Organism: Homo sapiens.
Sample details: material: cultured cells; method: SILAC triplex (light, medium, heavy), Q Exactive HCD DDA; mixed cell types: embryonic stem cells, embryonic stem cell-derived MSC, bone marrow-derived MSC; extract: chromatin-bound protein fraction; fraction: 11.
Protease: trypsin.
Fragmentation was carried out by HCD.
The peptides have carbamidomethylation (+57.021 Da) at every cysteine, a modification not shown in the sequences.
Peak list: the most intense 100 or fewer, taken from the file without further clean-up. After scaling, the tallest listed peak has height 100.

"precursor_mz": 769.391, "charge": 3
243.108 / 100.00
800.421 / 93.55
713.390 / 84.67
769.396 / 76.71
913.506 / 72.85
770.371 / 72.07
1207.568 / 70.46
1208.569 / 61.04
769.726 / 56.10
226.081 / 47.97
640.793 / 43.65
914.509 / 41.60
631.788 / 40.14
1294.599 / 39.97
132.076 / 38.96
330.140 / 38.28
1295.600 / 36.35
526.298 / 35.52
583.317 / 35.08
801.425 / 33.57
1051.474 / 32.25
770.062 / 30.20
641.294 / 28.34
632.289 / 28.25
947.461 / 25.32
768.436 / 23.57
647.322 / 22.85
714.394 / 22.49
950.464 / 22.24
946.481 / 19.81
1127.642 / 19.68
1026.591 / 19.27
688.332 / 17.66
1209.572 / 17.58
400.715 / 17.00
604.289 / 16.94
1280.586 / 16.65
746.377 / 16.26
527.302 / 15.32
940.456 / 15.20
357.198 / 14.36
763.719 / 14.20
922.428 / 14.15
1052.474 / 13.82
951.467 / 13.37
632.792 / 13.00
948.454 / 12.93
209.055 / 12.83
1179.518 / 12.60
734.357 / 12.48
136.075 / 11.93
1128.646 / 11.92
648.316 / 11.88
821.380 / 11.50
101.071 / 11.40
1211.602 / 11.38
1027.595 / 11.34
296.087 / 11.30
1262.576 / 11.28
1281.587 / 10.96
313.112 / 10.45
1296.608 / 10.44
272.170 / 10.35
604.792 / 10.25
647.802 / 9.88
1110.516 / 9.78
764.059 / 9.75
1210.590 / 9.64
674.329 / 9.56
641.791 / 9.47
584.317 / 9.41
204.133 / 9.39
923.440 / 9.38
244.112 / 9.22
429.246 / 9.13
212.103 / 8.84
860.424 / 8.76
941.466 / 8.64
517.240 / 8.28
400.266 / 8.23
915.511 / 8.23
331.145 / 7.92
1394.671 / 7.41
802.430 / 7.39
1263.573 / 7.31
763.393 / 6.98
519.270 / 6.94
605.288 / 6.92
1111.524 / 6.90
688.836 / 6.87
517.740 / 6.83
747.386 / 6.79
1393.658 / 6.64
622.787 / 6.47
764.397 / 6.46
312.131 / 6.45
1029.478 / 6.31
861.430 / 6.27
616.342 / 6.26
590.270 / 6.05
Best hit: RYQAQSSTEQTLLSPSEKPR (confident)
Modifications: none
Elemental formula: C97H160N30O35
Theoretical neutral mass: 2305.1662 Da
Explained intensity: 52%
Backbone bonds with an ion: 14 of 19
Source protein: E3 ubiquitin-protein ligase TRIM41 (TRIM41, Q8WV44)
Residues: 558-577
Neutral mass: 2305.151 Da
Order taken from the database: R1-A4, S16-E17, P19-R20
Matched peaks: 101.071 -> Imm-Q, 136.075 -> Imm-Y, 272.170 -> y_2, 357.198 -> y_6++, 400.266 -> y_3, 400.715 -> y_7++, 517.240 -> b_9-H2O++, 517.740 -> b_9-H2O++ isotope, 519.270 -> b_4, 590.270 -> b_10++, 616.342 -> y_5, 631.788 -> b_11-H2O++, 632.289 -> b_11-H2O++ isotope, 632.792 -> b_11-H2O++ 2nd isotope, 640.793 -> b_11++, 641.294 -> b_11++ isotope, 641.791 -> b_11++ 2nd isotope, 647.322 -> b_5, 688.332 -> b_12-H2O++, 688.836 -> b_12-H2O++ isotope, 713.390 -> y_6, 714.394 -> y_6 isotope, 734.357 -> b_6, 763.393 -> precursor-H2O+++, 763.719 -> precursor-NH3+++, 764.059 -> precursor-NH3+++ isotope, 764.397 -> precursor-NH3+++ 2nd isotope, 769.396 -> precursor+++, 769.726 -> precursor+++ isotope, 770.062 -> precursor+++ 2nd isotope, 800.421 -> y_7, 801.425 -> y_7 isotope, 802.430 -> y_7 2nd isotope, 821.380 -> b_7, 913.506 -> y_8, 914.509 -> y_8 isotope, 915.511 -> y_8 2nd isotope, 922.428 -> b_8, 923.440 -> b_8 isotope, 1026.591 -> y_9, 1027.595 -> y_9 isotope, 1051.474 -> b_9, 1052.474 -> b_9 isotope, 1127.642 -> y_10, 1128.646 -> y_10 isotope, 1179.518 -> b_10, 1262.576 -> b_11-H2O, 1263.573 -> b_11-H2O isotope, 1280.586 -> b_11, 1281.587 -> b_11 isotope, 1393.658 -> b_12, 1394.671 -> b_12 isotope
Looks chimeric with: NQSPYSNYGPPQGK, charge 2, m/z 768.85; its peaks: 204.133 -> y_2, 243.108 -> b_2, 330.140 -> b_3, 429.246 -> y_4, 526.298 -> y_5, 583.317 -> y_6, 746.377 -> y_7, 860.424 -> y_8, 1110.516 -> y_10, 1207.568 -> y_11, 1294.599 -> y_12